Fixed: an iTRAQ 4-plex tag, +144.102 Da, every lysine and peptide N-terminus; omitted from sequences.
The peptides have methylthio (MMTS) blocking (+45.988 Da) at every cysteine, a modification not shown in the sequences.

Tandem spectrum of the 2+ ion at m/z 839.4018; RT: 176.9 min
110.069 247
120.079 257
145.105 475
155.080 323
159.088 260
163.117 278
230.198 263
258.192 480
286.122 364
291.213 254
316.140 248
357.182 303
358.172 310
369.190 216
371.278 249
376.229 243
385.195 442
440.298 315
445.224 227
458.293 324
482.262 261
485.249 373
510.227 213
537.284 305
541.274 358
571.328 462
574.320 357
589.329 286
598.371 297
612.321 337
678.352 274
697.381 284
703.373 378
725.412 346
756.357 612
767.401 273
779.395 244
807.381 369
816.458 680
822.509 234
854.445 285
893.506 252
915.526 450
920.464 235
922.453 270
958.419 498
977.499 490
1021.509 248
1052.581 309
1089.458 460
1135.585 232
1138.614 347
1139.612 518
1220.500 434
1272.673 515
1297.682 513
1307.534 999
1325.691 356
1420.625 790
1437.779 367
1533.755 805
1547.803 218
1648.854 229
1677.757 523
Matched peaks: 120.079 = Imm-F; 230.198 = a1; 258.192 = b1; 371.278 = b2; 440.298 = b3-H2O; 756.357 = y6; 922.453 = b7; 958.419 = y8; 1089.458 = y9; 1220.500 = y10; 1307.534 = y11; 1420.625 = y12
Rank 1: LISMMSDVFCSVR (99%)
Modified residues: only the fixed ones
Share of listed intensity explained: 24%
Bond coverage: 6 of 12
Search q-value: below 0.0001
Order taken from the database: S6-D7, V8-R13

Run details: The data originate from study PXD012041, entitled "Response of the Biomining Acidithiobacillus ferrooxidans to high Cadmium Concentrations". Material from Acidithiobacillus ferrooxidans ATCC 53993 was analysed. The sample: strain: ATCC 53993; material: cells; itraq mix: control (114), adapted to 100 mM CdSO4 (115), 60 min shock in 75 mM CdSO4 (116). Enzyme used for proteolysis: trypsin. Measured on TripleTOF 5600.